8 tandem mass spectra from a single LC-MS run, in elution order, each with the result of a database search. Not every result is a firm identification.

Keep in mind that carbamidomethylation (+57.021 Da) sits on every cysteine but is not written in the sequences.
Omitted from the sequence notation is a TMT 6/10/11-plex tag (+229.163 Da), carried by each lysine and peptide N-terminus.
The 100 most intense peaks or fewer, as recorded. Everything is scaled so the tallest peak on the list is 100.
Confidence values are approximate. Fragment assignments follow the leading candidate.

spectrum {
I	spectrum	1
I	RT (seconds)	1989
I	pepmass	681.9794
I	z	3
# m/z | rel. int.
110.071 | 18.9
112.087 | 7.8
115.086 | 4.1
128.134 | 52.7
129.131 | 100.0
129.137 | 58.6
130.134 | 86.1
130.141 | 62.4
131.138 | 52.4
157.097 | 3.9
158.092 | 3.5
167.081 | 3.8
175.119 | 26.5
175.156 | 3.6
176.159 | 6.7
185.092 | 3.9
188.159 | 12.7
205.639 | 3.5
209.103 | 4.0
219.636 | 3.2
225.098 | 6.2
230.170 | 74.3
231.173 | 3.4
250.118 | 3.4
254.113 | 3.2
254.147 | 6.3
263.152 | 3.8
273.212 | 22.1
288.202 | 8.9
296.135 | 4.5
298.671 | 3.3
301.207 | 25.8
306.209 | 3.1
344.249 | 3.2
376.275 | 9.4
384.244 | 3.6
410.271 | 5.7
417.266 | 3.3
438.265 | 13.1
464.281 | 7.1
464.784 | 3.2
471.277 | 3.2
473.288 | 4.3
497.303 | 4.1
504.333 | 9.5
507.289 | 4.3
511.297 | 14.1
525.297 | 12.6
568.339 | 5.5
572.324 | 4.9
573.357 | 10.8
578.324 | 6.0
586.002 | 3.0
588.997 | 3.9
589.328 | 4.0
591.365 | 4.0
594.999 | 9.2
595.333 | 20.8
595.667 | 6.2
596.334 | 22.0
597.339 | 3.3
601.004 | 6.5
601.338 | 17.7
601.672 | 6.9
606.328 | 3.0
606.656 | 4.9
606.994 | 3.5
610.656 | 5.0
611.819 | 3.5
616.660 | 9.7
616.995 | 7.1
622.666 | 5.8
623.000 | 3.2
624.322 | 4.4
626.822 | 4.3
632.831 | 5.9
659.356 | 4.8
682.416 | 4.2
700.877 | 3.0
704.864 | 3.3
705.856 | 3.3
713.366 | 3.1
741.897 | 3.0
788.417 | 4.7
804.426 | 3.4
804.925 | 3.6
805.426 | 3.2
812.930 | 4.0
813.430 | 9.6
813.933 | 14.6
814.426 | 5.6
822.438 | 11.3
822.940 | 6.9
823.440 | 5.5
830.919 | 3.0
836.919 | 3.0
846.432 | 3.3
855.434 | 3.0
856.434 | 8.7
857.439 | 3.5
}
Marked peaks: y1 +R (175.119); y2 +I (288.202); b1 +A (301.207); b2 +H (438.265); b2²⁺ (219.636); b3 +S (525.297); b3²⁺ (263.152); b4 +A (596.334); b4²⁺ (298.671); y1-NH3 (158.092); y5-H3PO4 (511.297); y5-H2O²⁺ (296.135); b3-H2O (507.289); b3-H2O²⁺ (254.147); b4-H2O (578.324); a1 (273.212); a2 (410.271); a3 (497.303); a4 (568.339); H immonium (110.071); R-NH3 immonium (112.087); cleaved tag (230.170); tag reporter (128.134); tag reporter (129.131); tag reporter (129.137); tag reporter (130.134); tag reporter (130.141); tag reporter (131.138); cleaved tag M+1 (231.173); b4 M+1 (597.339)
Leading candidate: AHSAPS[Phospho]SGTSSRPGS[Phospho]IR
How sure: long shot, 10%
Could also be: AHSAPS[Phospho]SGTSS[Phospho]RPGSIR - long shot, 10%; AHSAPS[Phospho]SGTS[Phospho]SRPGSIR - long shot, 10%; AHSAPSS[Phospho]GTSSRPGS[Phospho]IR - long shot, 10%; another sequence or form - toss-up, 60%
Too few site-determining ions to place the modification firmly.

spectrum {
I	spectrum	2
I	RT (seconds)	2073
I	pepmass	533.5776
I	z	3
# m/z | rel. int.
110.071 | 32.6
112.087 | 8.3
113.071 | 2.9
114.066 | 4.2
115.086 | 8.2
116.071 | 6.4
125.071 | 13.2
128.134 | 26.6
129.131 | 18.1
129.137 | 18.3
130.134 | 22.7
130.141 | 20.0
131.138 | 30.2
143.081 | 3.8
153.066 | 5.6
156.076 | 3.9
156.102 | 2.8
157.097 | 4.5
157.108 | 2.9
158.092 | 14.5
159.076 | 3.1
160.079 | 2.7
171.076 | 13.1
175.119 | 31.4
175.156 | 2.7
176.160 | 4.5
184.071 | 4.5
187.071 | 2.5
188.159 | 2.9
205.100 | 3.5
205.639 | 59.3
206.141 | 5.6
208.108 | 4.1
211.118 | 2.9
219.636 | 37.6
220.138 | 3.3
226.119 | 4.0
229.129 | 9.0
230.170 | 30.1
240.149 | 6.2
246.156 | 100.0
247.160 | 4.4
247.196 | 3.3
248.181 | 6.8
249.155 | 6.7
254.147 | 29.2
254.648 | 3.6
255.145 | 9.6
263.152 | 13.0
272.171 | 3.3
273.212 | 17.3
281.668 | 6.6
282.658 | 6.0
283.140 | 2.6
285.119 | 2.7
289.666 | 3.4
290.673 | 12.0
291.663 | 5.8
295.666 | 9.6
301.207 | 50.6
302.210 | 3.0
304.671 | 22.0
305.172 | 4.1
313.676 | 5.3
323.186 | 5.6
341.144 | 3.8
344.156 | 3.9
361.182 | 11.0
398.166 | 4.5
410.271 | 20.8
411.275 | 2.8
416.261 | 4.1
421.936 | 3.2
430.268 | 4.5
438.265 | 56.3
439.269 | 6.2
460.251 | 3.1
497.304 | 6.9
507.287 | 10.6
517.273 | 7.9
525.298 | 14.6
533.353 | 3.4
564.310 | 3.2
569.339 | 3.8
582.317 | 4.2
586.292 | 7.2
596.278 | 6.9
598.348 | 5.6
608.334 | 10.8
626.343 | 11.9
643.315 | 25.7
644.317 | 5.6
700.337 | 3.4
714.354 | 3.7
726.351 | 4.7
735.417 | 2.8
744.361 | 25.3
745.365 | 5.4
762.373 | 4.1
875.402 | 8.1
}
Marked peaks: y1 +R (175.119); y2 +A (246.156); y3 +D (361.182); y4 +V (460.251); y5 +G (517.273); b1 +A (301.207); b2 +H (438.265); b2²⁺ (219.636); b3 +S (525.298); b3²⁺ (263.152); b4 +T (626.343); b4²⁺ (313.676); y1-H2O (157.108); y1-NH3 (158.092); y2-NH3 (229.129); y3-NH3 (344.156); y6-H3PO4 (586.292); y7-H3PO4 (643.315); y8-H3PO4 (744.361); y9-H3PO4 (875.402); b3-H2O (507.287); b3-H2O²⁺ (254.147); b4-H2O (608.334); b4-H2O²⁺ (304.671); a1 (273.212); a2 (410.271); a3 (497.304); a4 (598.348); int GV (157.097); int TG (159.076); int DA (187.071); H immonium (110.071); R-NH3 immonium (112.087); cleaved tag (230.170); tag reporter (128.134); tag reporter (129.131); tag reporter (129.137); tag reporter (130.134); tag reporter (130.141); tag reporter (131.138); b2²⁺ M+1 (220.138); y2 M+1 (247.160); b3-H2O²⁺ M+1 (254.648); b1 M+1 (302.210); b4-H2O²⁺ M+1 (305.172); a2 M+1 (411.275); b2 M+1 (439.269); y7-H3PO4 M+1 (644.317); y8-H3PO4 M+1 (745.365)
Leading candidate: AHSTMTGS[Phospho]GVDAR
How sure: very likely, 95%
PTMs: phosphorylation on S8; Chemical formula: C58[13C]4H105N19[15N]O25PS

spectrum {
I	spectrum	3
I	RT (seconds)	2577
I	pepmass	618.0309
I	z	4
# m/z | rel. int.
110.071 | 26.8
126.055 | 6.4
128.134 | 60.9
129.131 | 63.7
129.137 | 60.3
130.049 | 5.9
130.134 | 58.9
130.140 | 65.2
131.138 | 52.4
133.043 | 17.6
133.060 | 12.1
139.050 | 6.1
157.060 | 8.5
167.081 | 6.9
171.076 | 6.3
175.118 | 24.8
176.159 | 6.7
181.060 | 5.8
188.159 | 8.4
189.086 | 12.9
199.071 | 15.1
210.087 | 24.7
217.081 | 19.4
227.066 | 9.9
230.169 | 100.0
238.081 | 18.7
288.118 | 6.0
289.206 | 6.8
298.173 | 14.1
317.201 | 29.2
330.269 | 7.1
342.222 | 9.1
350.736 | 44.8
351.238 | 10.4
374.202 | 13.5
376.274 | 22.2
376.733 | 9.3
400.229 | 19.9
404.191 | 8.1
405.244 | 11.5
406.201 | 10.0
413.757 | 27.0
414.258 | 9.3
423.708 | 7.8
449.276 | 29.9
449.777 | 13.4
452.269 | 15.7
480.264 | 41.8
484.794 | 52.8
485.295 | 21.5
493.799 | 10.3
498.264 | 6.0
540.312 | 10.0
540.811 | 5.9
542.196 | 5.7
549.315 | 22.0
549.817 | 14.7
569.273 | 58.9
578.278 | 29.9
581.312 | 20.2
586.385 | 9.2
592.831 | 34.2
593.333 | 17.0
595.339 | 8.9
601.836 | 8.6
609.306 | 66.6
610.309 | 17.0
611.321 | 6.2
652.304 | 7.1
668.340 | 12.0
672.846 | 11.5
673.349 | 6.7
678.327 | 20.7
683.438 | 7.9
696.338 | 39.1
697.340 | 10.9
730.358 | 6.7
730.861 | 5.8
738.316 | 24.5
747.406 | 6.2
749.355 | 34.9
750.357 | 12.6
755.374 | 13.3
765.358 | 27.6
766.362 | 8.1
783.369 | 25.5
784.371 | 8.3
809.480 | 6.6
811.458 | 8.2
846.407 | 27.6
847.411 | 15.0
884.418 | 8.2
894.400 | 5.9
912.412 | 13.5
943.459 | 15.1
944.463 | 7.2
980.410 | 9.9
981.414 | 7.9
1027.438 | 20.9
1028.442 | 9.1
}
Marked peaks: y1 +K (376.274); y4²⁺ +PAR (350.736); y7²⁺ +AGS[Phospho] (498.264); b1 +S (317.201); b2 +Y (480.264); b3 +E (609.306); b4 +S (696.338); b5 +S (783.369); b6 +E (912.412); b7 +D (1027.438); y3-NH3 (586.385); y4-NH3 (683.438); y4-NH3²⁺ (342.222); y6-H3PO4²⁺ (413.757); y7-H3PO4²⁺ (449.276); y8-H3PO4²⁺ (484.794); y9-H3PO4²⁺ (549.315); y10-H3PO4²⁺ (592.831); y11-H3PO4²⁺ (672.846); y12-H3PO4²⁺ (730.358); b4-H2O (678.327); b5-H2O (765.358); b6-H2O (894.400); a1 (289.206); a2 (452.269); a3 (581.312); a4 (668.340); a5 (755.374); a6 (884.418); int ES-CO (189.086); int ES-H2O (199.071); int ES (217.081); int SEA (288.118); C(cam) immonium (133.043); cleaved tag (230.169); tag reporter (128.134); tag reporter (129.131); tag reporter (129.137); tag reporter (130.134); tag reporter (130.140); tag reporter (131.138); y4²⁺ M+1 (351.238); y6-H3PO4²⁺ M+1 (414.258); y7-H3PO4²⁺ M+1 (449.777); y8-H3PO4²⁺ M+1 (485.295); y9-H3PO4²⁺ M+1 (549.817); y10-H3PO4²⁺ M+1 (593.333); b3 M+1 (610.309); y11-H3PO4²⁺ M+1 (673.349); b4 M+1 (697.340); y12-H3PO4²⁺ M+1 (730.861); b5-H2O M+1 (766.362); b5 M+1 (784.371); b7 M+1 (1028.442)
Leading candidate: SYESSEDCSEAAGS[Phospho]PARK
How sure: near certain, 99%
PTMs: phosphorylation on S14; Chemical formula: C92[13C]8H160N25[15N]2O41PS

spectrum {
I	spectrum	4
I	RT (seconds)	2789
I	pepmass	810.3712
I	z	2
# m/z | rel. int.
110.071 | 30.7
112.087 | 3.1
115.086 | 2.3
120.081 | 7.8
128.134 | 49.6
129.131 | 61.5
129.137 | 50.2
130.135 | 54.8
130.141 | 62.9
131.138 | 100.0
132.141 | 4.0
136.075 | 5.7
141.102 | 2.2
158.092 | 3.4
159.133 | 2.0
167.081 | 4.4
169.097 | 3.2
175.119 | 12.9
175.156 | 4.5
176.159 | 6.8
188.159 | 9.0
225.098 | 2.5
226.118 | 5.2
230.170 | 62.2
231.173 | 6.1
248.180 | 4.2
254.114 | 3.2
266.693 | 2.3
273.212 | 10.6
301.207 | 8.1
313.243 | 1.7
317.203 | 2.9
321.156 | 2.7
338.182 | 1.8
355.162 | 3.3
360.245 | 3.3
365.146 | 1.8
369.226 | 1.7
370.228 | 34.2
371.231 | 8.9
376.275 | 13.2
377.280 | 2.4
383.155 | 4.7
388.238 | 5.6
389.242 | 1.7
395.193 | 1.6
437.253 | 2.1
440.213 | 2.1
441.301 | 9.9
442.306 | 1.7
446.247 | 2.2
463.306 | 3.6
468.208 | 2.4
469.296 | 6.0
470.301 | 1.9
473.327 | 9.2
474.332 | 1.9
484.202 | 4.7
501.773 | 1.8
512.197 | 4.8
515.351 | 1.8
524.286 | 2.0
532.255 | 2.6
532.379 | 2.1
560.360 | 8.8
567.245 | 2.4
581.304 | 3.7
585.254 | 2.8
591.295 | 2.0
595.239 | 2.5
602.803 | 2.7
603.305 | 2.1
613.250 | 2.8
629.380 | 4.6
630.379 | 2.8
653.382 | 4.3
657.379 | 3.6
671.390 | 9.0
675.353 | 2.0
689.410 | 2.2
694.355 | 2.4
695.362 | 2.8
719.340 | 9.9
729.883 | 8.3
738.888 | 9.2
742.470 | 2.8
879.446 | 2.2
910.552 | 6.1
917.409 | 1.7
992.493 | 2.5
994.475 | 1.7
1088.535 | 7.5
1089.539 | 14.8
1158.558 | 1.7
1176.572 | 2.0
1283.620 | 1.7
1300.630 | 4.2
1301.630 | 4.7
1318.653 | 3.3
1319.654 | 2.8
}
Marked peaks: y1 +R (175.119); y2 +Y (338.182); y3 +V (437.253); y4 +S (524.286); b1 +A (301.207); b2 +S (388.238); b5 +PPA (653.382); y1-NH3 (158.092); y2-NH3 (321.156); b2-H2O (370.228); a1 (273.212); a2 (360.245); int PPAE (395.193); R-NH3 immonium (112.087); Y immonium (136.075); cleaved tag (230.170); tag reporter (128.134); tag reporter (129.131); tag reporter (129.137); tag reporter (130.135); tag reporter (130.141); tag reporter (131.138); tag reporter M+1 (132.141); cleaved tag M+1 (231.173); b2-H2O M+1 (371.231); b2 M+1 (389.242)
Leading candidate: ASPPAES[Phospho]M[Oxidation]SVYR
How sure: likely, 80%
Could also be: AS[Phospho]PPAESM[Oxidation]SVYR - long shot, 15%
Too few site-determining ions to place the modification firmly.

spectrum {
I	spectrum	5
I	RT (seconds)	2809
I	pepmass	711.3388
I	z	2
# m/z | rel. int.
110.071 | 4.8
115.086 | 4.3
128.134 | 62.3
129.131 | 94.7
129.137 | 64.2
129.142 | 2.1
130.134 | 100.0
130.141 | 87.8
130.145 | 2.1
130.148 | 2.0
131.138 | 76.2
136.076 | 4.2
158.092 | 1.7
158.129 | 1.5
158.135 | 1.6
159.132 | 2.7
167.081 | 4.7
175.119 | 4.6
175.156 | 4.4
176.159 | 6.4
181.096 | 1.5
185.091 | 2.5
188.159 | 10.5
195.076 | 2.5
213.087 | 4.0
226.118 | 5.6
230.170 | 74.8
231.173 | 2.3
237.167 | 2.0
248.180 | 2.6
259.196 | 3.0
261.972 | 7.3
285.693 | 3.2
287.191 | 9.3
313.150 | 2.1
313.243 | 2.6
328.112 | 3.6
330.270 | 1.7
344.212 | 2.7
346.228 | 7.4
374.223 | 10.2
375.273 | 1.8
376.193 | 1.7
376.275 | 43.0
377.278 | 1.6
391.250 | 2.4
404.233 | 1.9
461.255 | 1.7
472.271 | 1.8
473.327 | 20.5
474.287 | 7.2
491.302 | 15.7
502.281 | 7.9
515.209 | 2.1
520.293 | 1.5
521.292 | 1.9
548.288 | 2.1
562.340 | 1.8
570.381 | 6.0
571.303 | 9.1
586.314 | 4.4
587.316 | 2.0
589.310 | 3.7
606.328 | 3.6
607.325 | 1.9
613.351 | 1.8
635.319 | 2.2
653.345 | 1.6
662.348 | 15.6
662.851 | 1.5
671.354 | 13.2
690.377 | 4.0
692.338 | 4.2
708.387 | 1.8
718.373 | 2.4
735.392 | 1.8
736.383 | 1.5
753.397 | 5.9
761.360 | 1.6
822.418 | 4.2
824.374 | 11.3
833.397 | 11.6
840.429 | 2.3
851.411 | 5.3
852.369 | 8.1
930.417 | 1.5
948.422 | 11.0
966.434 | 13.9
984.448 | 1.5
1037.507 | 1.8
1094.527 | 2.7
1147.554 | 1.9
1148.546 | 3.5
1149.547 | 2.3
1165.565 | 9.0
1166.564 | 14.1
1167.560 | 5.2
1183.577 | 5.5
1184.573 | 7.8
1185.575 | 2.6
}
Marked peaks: y1 +K (376.275); y2 +D (491.302); y3 +D (606.328); y4 +F (753.397); b1 +G (287.191); b2 +S (374.223); b3 +Q (502.281); y4-H2O (735.392); y5-H3PO4 (822.418); y7-H3PO4 (1037.507); b4-H3PO4 (571.303); b5-H3PO4 (718.373); b6-H3PO4 (833.397); b7-H3PO4 (948.422); a1 (259.196); a2 (346.228); a3 (474.287); p-H3PO4²⁺ (662.348); cleaved tag (230.170); tag reporter (128.134); tag reporter (129.131); tag reporter (129.137); tag reporter (129.142); tag reporter (130.134); tag reporter (130.141); tag reporter (130.145); tag reporter (130.148); tag reporter (131.138); cleaved tag M+1 (231.173); y1 M+1 (377.278); p-H3PO4²⁺ M+1 (662.851)
Leading candidate: GSQS[Phospho]FDDK
How sure: near certain, 99%
PTMs: phosphorylation on S4; Chemical formula: C52[13C]8H95N12[15N]2O23P

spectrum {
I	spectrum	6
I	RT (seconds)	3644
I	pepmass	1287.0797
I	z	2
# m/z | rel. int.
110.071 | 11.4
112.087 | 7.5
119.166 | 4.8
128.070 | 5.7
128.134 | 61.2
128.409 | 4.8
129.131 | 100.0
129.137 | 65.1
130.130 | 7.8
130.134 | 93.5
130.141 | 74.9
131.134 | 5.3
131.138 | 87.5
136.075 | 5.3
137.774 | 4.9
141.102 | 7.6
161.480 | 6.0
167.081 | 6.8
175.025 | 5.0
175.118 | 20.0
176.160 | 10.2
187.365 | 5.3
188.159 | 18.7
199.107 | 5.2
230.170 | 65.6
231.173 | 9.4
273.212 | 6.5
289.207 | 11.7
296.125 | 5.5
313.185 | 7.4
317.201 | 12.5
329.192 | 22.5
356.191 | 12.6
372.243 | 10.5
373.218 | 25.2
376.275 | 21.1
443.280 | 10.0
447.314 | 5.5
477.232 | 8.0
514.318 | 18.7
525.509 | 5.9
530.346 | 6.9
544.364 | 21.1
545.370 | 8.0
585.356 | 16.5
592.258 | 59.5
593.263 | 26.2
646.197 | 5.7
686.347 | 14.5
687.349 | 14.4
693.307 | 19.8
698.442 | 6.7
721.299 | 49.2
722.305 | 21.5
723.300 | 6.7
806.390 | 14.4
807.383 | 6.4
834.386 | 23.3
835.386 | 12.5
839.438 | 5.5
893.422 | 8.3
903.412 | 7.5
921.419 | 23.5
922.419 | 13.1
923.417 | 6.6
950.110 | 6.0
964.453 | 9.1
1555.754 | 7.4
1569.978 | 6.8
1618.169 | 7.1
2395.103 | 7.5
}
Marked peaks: y1 +R (175.118); y3 +PT (373.218); y6 +PSE (686.347); b1 +S (317.201); b2 +C (477.232); b3 +D (592.258); b4 +E (721.299); b5 +L (834.386); b6 +S (921.419); y3-NH3 (356.191); b6-H2O (903.412); a1 (289.207); a4 (693.307); a5 (806.390); a6 (893.422); R-NH3 immonium (112.087); Y immonium (136.075); cleaved tag (230.170); tag reporter (128.134); tag reporter (129.131); tag reporter (129.137); tag reporter (130.130); tag reporter (130.134); tag reporter (130.141); tag reporter (131.134); tag reporter (131.138); cleaved tag M+1 (231.173); b3 M+1 (593.263); b4 M+1 (722.305); b5 M+1 (835.386); b6 M+1 (922.419); b6 M+2 (923.417)
Leading candidate: SCDELSPVS[Phospho]PTQGGYPSEPTR
How sure: likely, 70%
Could also be: SCDELSPVSPT[Phospho]QGGYPSEPTR - long shot, 15%; another sequence or form - long shot, 15%
Too few site-determining ions to place the modification firmly.

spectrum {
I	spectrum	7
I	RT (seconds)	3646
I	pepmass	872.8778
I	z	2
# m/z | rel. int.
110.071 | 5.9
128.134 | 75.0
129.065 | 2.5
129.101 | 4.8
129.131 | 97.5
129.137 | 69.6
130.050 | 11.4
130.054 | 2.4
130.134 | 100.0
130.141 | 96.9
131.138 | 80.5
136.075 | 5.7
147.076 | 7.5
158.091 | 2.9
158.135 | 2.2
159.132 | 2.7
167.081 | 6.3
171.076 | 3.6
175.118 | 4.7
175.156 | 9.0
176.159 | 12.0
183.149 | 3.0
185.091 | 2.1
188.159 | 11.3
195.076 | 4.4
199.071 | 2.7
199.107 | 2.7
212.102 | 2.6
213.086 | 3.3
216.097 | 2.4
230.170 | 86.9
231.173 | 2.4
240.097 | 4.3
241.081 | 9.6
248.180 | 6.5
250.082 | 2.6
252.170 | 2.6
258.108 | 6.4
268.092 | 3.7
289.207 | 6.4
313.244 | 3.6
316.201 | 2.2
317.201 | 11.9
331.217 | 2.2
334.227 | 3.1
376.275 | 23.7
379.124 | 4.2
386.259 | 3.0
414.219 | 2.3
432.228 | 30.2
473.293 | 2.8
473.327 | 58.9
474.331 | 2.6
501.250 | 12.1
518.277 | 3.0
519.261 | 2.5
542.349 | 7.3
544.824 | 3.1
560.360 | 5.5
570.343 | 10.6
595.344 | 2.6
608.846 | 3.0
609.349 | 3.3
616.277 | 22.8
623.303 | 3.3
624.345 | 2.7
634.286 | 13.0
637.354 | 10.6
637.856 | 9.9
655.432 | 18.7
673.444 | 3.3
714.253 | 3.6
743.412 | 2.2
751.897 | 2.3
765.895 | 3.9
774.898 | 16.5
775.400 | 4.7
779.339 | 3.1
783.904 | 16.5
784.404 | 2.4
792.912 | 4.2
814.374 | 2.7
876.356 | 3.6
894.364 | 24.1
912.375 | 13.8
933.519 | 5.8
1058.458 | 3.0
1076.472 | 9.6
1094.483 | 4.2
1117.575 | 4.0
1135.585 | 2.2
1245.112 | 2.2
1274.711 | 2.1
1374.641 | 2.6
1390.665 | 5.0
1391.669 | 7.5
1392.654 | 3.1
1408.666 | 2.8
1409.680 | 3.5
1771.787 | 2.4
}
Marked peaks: y1 +K (376.275); y2 +P (473.327); b1 +S (317.201); b2 +D (432.228); b4 +S[Phospho]D (714.253); y3-H3PO4 (542.349); y3-NH3 (623.303); y4-H3PO4 (655.432); y6-H3PO4 (933.519); b2-H2O (414.219); b3-H3PO4 (501.250); b4-H3PO4 (616.277); b5-H3PO4 (779.339); b6-H3PO4 (894.364); a1 (289.207); Y immonium (136.075); cleaved tag (230.170); tag reporter (128.134); tag reporter (129.131); tag reporter (129.137); tag reporter (130.134); tag reporter (130.141); tag reporter (131.138); cleaved tag M+1 (231.173); y2 M+1 (474.331)
Leading candidate: SDS[Phospho]DYDLS[Phospho]PK
How sure: near certain, 99%
PTMs: phosphorylation on S3 and phosphorylation on S8; Chemical formula: C63[13C]8H113N13[15N]2O31P2

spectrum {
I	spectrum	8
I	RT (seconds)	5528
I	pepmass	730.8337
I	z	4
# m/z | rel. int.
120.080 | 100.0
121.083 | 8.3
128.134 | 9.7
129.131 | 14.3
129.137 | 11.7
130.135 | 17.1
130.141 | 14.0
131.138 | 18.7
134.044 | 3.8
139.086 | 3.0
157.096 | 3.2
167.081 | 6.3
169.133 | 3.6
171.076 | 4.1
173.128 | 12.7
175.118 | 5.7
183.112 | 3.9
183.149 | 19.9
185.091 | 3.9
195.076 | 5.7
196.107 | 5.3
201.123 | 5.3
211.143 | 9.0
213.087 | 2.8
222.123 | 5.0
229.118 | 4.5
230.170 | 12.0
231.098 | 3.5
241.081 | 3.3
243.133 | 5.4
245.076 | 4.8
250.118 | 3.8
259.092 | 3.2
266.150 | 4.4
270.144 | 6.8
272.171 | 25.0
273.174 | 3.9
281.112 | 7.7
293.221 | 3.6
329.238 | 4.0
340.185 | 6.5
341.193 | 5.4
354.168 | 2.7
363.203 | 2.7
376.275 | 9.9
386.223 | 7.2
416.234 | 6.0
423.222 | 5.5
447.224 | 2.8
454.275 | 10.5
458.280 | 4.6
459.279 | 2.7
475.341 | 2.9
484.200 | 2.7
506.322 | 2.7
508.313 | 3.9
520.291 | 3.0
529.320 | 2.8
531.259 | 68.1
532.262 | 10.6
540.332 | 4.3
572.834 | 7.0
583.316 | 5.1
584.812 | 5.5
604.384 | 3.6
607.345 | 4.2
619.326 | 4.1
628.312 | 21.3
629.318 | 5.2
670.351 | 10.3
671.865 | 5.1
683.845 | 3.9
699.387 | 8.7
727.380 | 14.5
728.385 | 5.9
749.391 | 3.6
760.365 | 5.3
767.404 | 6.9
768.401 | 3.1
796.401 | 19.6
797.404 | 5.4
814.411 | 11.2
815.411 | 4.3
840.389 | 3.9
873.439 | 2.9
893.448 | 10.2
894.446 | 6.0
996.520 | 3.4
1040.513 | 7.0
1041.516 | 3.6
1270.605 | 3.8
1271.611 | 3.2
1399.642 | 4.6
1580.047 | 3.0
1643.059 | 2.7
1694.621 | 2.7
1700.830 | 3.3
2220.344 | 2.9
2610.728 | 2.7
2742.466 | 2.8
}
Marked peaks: y1 +R (175.118); y2 +P (272.171); b2 +EG (416.234); b3 +D (531.259); b4 +P (628.312); b5 +V (727.380); b6 +S (814.411); y4-H3PO4 (454.275); y5-H3PO4 (583.316); y6-H3PO4 (670.351); y7-H3PO4 (767.404); b6-H2O (796.401); b8-H2O (996.520); a5 (699.387); int PS-CO (157.096); int PS-H2O (167.081); int SL-CO (173.128); int SL-H2O (183.112); int PL-CO (183.149); int PS (185.091); int SL (201.123); int PL (211.143); int DP (213.087); int ET (231.098); int LE (243.133); int PLE (340.185); F immonium (120.080); cleaved tag (230.170); tag reporter (128.134); tag reporter (129.131); tag reporter (129.137); tag reporter (130.135); tag reporter (130.141); tag reporter (131.138); F immonium M+1 (121.083); y2 M+1 (273.174); b3 M+1 (532.262); b4 M+1 (629.318); b5 M+1 (728.385); y7-H3PO4 M+1 (768.401); b6-H2O M+1 (797.404); b6 M+1 (815.411)
Leading candidate: EGDPVSLSTPLETEFGS[Phospho]PSELS[Phospho]PR
How sure: likely, 65%
Could also be: EGDPVSLST[Phospho]PLETEFGSPSELS[Phospho]PR - long shot, 10%; EGDPVSLS[Phospho]TPLETEFGSPSELS[Phospho]PR - long shot, 5%; another sequence or form - long shot, 20%
Too few site-determining ions to place the modification firmly.

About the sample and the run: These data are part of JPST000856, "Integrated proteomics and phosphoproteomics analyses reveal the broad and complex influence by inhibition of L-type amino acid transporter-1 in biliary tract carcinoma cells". The specimen is from Homo sapiens. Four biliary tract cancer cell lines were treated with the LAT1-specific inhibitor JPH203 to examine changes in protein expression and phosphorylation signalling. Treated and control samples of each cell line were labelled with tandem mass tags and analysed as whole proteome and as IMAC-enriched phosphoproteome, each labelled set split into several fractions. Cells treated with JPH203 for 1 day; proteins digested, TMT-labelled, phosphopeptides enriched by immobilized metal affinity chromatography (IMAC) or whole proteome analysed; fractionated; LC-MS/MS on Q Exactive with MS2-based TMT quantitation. Sample details: strain: KKU-100; material: biliary tract cancer cells; extract: IMAC phosphopeptide enrichment. Proteolysis: trypsin. Acquisition instrument: Q Exactive.